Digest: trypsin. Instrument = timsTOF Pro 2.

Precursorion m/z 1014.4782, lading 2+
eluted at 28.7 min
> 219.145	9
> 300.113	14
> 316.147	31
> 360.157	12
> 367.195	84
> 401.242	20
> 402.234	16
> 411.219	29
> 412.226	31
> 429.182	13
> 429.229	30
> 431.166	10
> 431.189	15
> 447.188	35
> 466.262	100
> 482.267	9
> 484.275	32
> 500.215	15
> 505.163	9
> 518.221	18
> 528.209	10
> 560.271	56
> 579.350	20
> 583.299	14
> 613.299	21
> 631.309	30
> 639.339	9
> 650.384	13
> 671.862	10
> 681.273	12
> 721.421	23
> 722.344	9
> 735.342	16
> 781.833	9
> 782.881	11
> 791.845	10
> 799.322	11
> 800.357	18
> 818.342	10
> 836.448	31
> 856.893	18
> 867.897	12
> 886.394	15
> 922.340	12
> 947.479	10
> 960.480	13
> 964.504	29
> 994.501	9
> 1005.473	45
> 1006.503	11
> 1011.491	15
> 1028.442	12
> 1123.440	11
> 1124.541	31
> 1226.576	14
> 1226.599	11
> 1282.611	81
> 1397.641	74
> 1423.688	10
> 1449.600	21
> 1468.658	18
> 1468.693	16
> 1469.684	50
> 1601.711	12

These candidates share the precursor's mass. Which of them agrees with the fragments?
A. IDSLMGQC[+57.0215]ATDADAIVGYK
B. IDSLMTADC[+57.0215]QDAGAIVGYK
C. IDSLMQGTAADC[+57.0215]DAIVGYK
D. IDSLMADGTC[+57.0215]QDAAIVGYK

Selected: D, IDSLMADGTC[+57.0215]QDAAIVGYK.

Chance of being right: 99%
Fragment matches: 367.195 [y3], 466.262 [y4], 579.350 [y5], 650.384 [y6], 721.421 [y7], 836.448 [y8], 964.504 [y9], 1124.541 [y10], 613.299 [y11++], 1282.611 [y12], 1397.641 [y13], 1468.658 [y14], 800.357 [y15++], 856.893 [y16++], 316.147 [b3], 429.229 [b4], 560.271 [b5], 631.309 [b6], 1449.600 [b14], 947.479 [y9-NH3], 791.845 [y15-NH3++], 411.219 [b4-H2O], 886.394 [b9-H2O], 1005.473 [prec-H2O++], 447.188 [int. DSLM]